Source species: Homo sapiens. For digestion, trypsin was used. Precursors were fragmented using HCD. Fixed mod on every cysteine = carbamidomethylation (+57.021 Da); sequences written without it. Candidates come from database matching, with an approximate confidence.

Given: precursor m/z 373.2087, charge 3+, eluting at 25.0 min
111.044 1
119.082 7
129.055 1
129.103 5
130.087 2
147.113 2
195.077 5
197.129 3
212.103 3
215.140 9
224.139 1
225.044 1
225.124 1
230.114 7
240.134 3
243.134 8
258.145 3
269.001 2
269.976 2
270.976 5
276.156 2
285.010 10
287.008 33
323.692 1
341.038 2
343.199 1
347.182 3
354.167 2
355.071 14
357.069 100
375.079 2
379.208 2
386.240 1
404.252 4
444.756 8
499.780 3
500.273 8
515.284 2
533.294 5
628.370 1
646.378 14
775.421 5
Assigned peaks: 147.11 -> y1 +K | 276.16 -> y2 +E | 404.25 -> y3 +K | 533.29 -> y4 +E | 646.38 -> y5 +L | 323.69 -> y5(2+) | 775.42 -> y6 +E | 444.76 -> y7(2+) +L | 230.11 -> b2 +TQ | 343.20 -> b3 +L | 129.10 -> y1-H2O | 130.09 -> y1-NH3 | 258.15 -> y2-H2O | 386.24 -> y3-H2O | 515.28 -> y4-H2O | 628.37 -> y5-H2O | 379.21 -> y6-H2O(2+) | 499.78 -> y8-H2O(2+) | 500.27 -> y8-NH3(2+) | 212.10 -> b2-H2O
Leading candidate: TQLELEKEK
Estimated confidence: very strong
Not ruled out: none found
Error: +1.4 ppm; Bonds covered: 7 of 8; Source protein: Zinc finger CCHC domain-containing protein 14 (ZCCHC14, Q8WYQ9); Location: 349-357; Taxon: Homo sapiens; Order not shown by the fragments: T1-Q2